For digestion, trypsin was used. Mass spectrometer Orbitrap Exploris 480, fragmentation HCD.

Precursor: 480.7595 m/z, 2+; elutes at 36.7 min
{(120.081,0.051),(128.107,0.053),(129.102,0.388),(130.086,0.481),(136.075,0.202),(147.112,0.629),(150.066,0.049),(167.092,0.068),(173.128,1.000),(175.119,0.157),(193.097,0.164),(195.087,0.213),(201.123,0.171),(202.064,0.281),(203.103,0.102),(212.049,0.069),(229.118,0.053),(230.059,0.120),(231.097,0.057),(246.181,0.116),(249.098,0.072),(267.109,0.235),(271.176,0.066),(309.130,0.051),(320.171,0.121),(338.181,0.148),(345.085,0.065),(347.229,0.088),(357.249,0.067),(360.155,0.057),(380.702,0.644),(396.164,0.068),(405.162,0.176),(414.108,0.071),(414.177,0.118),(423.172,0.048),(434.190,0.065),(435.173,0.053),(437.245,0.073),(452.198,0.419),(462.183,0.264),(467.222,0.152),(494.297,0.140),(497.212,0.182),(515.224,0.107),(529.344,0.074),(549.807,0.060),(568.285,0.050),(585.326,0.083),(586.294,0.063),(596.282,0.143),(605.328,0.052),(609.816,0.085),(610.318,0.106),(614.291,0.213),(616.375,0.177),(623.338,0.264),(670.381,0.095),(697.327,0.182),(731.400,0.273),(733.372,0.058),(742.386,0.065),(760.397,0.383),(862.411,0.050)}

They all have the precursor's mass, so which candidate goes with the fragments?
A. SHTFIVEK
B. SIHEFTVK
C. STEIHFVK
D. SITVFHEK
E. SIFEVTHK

The answer is SIHEFTVK, option B. Matched ions (b and y): 3 for A, 12 for B, 3 for C, 5 for D and 5 for E.

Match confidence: 99%
Marked peaks: {"y1": 147.112, "y2": 246.181, "y3": 347.229, "y4": 494.297, "y5": 623.338, "y6": 760.397, "y6++": 380.702, "y7++": 437.245, "b2": 201.123, "b3": 338.181, "b4": 467.222, "b5": 614.291, "y1-H2O": 129.102, "y1-NH3": 130.086, "y5-H2O": 605.328, "y6-H2O": 742.386, "b3-H2O": 320.171, "b5-H2O": 596.282, "b6-H2O": 697.327, "a2": 173.128, "a5": 586.294, "int. HE-H2O": 249.098, "int. HE": 267.109, "int. HEF-H2O": 396.164, "int. HEF": 414.177, "int. HEFT": 515.224, "immonium F": 120.081}